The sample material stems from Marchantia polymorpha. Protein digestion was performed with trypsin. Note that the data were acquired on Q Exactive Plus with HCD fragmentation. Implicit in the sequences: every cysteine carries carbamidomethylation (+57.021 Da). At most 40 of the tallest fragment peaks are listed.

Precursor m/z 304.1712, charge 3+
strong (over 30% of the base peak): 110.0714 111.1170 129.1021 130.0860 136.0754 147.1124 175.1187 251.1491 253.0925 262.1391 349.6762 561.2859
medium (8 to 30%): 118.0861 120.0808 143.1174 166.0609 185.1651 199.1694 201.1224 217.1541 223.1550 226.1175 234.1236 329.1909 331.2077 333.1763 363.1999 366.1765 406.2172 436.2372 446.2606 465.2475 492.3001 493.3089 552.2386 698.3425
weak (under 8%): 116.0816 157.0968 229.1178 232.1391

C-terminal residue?
K (lysine).

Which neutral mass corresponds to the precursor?
Multiplying (m/z − 1.00728) by 3 gives a neutral mass of 909.492 Da.

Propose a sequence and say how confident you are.
VIHDIADK (confidence 99%)

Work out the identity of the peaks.
m/z 349.6762: y6(2+)
m/z 147.1124: y1
m/z 129.1021: y1-H2O
m/z 110.0714: immonium H
m/z 130.0860: y1-NH3
m/z 251.1491: internal IH
m/z 561.2859: y5
m/z 253.0925: internal HD
m/z 262.1391: y2
m/z 366.1765: internal IHD
m/z 333.1763: y3
m/z 406.2172: y7(2+)
m/z 698.3425: y6
m/z 185.1651: a2
m/z 446.2606: y4
m/z 223.1550: internal IH-CO
m/z 465.2475: b4
m/z 201.1224: internal DI-CO
m/z 229.1178: internal DI

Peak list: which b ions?
b4.

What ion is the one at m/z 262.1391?
m/z 262.1391 represents y2, namely the last 2 residues (DK), charge 1+.

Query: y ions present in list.
y1, y2, y3, y4, y5, y6 and y7.